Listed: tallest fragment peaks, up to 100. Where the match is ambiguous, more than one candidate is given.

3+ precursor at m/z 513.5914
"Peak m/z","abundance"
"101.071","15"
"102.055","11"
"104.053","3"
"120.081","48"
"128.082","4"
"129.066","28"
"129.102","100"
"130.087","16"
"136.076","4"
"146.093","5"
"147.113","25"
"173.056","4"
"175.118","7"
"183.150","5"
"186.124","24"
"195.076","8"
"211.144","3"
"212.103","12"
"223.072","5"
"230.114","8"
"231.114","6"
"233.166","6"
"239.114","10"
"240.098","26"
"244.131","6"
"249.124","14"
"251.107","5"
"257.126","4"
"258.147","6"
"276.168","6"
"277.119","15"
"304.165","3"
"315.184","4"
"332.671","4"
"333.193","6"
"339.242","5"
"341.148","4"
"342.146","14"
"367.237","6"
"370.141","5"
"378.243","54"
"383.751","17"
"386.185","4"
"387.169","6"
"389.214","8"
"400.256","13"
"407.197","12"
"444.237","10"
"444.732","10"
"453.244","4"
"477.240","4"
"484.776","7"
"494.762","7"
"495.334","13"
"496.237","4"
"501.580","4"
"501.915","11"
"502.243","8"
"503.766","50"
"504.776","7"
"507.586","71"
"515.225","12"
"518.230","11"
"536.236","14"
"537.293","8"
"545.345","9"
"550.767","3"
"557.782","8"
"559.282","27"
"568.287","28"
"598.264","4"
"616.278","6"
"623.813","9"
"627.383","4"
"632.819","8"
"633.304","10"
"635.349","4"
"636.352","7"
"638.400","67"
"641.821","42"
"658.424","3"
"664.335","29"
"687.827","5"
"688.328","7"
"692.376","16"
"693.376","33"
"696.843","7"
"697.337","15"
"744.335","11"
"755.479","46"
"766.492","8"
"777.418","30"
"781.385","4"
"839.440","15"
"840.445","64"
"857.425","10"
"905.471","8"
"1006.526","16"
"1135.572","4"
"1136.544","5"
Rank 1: QQFETQLKEMEK [99%]
Mods: none; Chemical formula: C66H107N17O23S; Intensity explained: 56%; Protein: Prefoldin subunit beta (pfdB, Q6M0M5); Residues: 29-40; Organism: Methanococcus maripaludis; Stretches of unproven order: M10-E11
Peaks accounted for:
147.113: y1
407.197: y3
536.236: y4
664.335: y5
332.671: y5++
777.418: y6
389.214: y6++
905.471: y7
453.244: y7++
1006.526: y8
503.766: y8++
1135.572: y9
568.287: y9++
641.821: y10++
257.126: b2
129.102: y1-H2O
130.087: y1-NH3
258.147: y2-H2O
518.230: y4-H2O
444.237: y7-H2O++
444.732: y7-NH3++
494.762: y8-H2O++
559.282: y9-H2O++
632.819: y10-H2O++
633.304: y10-NH3++
696.843: y11-H2O++
697.337: y11-NH3++
239.114: b2-H2O
240.098: b2-NH3
386.185: b3-H2O
387.169: b3-NH3
515.225: b4-H2O
616.278: b5-H2O
744.335: b6-H2O
857.425: b7-H2O
557.782: b9-H2O++
687.827: b11-H2O++
101.071: a1
507.586: precursor-H2O+++
212.103: internal TQ-H2O
230.114: internal TQ
249.124: internal FE-CO
277.119: internal FE
102.055: immonium E
104.053: immonium M
120.081: immonium F
688.328: b11-H2O++ iso1
Further peaks fit a co-eluting peptide: GKFGVFVDR, charge 2, m/z 512.78; its peaks: y1 175.118, b2 186.124, b3 333.193, y5 635.349, b6 636.352, y6 692.376, y7 839.440

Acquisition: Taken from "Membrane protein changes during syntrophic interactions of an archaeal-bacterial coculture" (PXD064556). The study covers Nitratidesulfovibrio vulgaris str. Hildenborough and Methanococcus maripaludis S2. The sample: treatment: monoculture; material: whole cells; medium: CCMA medium, anaerobic, 37 °C; time: stationary phase. Enzyme: trypsin. Data were collected with HCD fragmentation on Orbitrap Exploris 480.